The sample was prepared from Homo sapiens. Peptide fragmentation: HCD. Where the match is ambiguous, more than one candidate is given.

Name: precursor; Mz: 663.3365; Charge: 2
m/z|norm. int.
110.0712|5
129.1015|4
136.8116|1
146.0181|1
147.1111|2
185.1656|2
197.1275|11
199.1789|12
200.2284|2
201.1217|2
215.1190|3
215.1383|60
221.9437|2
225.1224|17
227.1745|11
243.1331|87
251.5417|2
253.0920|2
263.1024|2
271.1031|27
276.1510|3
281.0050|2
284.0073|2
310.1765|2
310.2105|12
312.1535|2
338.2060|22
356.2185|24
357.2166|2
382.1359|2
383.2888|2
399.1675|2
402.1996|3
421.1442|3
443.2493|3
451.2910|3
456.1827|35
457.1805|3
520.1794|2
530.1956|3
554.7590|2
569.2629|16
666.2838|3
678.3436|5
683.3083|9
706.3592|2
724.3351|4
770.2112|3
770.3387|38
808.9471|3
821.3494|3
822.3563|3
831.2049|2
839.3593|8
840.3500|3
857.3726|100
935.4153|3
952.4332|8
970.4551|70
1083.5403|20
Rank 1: ELILSSNIGQHD
Match confidence: secure, 99%
Other contenders: none
Chemical formula: C56H92N16O21; Theoretical neutral mass: 1324.6623 Da; Error: -2.9 ppm; Bonds covered: 8 of 11; Protein: Translation initiation factor IF-3, mitochondrial (MTIF3, Q9H2K0); Residues: 160-171; Neutral mass: 1324.658 Da; Stretches of unproven order: E1-L2, G9-Q10, H11-D12
What each peak is: y2 271.10, y4 456.18, y5 569.26, y6 683.31, y7 770.34, y8 857.37, y9 970.46, y10 1083.54, b2 243.13, b3 356.22, y2-H2O 253.09, y3-NH3 382.14, y6-NH3 666.28, y8-H2O 839.36, y8-NH3 840.35, b2-H2O 225.12, b3-H2O 338.21, b4-H2O 451.29, a2 215.14, int. LI-CO 199.18, int. LS 201.12, int. LI 227.17, int. LSSN 402.20, imm H 110.07